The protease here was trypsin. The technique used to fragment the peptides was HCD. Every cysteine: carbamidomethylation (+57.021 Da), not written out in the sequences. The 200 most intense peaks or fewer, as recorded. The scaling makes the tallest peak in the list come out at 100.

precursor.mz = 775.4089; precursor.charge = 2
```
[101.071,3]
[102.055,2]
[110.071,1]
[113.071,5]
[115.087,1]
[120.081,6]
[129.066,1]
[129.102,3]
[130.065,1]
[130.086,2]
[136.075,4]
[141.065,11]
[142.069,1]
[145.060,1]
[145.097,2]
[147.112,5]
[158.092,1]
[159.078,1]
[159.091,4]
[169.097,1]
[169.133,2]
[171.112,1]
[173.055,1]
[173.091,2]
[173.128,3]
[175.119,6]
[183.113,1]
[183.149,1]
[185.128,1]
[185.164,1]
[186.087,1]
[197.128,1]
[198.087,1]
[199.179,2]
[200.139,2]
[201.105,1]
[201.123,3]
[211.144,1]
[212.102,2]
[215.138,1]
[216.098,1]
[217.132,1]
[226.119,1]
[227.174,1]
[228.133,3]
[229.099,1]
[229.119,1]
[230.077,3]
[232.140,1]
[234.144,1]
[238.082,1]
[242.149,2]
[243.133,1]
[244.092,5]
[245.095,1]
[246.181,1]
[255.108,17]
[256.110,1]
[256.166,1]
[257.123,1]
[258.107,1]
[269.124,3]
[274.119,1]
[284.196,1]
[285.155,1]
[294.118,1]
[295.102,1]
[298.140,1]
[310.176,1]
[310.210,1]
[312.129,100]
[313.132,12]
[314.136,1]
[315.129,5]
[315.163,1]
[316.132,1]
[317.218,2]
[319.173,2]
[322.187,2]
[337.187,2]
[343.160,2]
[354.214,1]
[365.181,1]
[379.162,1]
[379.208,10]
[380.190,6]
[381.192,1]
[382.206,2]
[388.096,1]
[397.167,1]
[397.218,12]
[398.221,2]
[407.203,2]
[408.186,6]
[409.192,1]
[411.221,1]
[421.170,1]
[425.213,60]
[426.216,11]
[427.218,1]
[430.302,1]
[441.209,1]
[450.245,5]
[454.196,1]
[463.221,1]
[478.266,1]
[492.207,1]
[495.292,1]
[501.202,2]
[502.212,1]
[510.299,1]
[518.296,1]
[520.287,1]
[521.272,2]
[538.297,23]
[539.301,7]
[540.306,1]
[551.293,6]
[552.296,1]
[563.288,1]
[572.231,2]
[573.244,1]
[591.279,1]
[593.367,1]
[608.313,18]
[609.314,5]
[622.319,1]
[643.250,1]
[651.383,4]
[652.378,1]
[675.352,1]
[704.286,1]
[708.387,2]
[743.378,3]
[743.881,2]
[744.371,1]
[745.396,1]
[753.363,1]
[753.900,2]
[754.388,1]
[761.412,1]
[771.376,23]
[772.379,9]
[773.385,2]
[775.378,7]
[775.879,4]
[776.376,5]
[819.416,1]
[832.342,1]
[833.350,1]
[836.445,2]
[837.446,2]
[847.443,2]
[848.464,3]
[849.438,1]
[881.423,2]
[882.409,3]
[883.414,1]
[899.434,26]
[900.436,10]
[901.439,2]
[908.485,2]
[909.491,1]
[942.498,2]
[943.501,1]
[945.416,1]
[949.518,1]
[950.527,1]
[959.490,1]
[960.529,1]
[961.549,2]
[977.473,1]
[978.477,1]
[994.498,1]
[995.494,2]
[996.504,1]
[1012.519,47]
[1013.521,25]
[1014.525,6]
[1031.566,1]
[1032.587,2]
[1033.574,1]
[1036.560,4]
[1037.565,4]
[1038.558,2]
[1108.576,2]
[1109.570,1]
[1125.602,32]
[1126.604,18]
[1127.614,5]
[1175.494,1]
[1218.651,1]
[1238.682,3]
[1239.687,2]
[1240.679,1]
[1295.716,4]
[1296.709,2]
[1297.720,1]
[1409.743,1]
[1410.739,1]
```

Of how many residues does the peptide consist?
14 residues in total.

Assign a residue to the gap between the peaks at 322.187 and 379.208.
That is a gap of 57.021, so it matches glycine (G) (residue mass 57.021).

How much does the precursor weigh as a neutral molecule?
Neutral mass = 2 × (m/z − 1.00728) = 1548.803 Da.

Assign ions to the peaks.
175.119 → y1
322.187 → y2
379.208 → y3
450.245 → y4
551.293 → y5
608.313 → y6
771.376 → y7
899.434 → y8
1012.519 → y9
1125.602 → y10
1238.682 → y11
1295.716 → y12
1409.743 → y13
141.065 → b1
255.108 → b2
312.129 → b3
425.213 → b4
538.297 → b5
651.383 → b6
942.498 → b8
158.092 → y1-NH3
753.363 → y7-H2O
881.423 → y8-H2O
882.409 → y8-NH3
995.494 → y9-NH3
1108.576 → y10-NH3
238.082 → b2-NH3
294.118 → b3-H2O
295.102 → b3-NH3
407.203 → b4-H2O
408.186 → b4-NH3
520.287 → b5-H2O
521.272 → b5-NH3
113.071 → a1
397.218 → a4
510.299 → a5
129.066 → int AG
145.097 → int TA-CO
171.112 → int GL
173.091 → int TA
199.179 → int LI-CO
227.174 → int LI
242.149 → int LQ
284.196 → int GLI
285.155 → int NGL
518.296 → int ILQY
101.071 → imm(Q)
120.081 → imm(F)
136.075 → imm(Y)
142.069 → b1 isotope
256.110 → b2 isotope
313.132 → b3 isotope
314.136 → b3 2nd isotope
398.221 → a4 isotope
409.192 → b4-NH3 isotope
426.216 → b4 isotope
427.218 → b4 2nd isotope
539.301 → b5 isotope
540.306 → b5 2nd isotope
552.296 → y5 isotope
609.314 → y6 isotope
772.379 → y7 isotope
773.385 → y7 2nd isotope
883.414 → y8-NH3 isotope
900.436 → y8 isotope
901.439 → y8 2nd isotope
943.501 → b8 isotope
996.504 → y9-NH3 isotope
1013.521 → y9 isotope
1014.525 → y9 2nd isotope
1109.570 → y10-NH3 isotope
1126.604 → y10 isotope
1127.614 → y10 2nd isotope
1239.687 → y11 isotope
1296.709 → y12 isotope
1297.720 → y12 2nd isotope
1410.739 → y13 isotope

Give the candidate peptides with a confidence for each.
[Carbamyl]-PNGLILQYGTAGFR (prob. 0.99)

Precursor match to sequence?
The theoretical m/z is 775.4097, which gives an error of -1.1 ppm.

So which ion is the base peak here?
The ion at m/z 312.129 is b3, corresponding to the first 3 residues (PNG), charge 1+.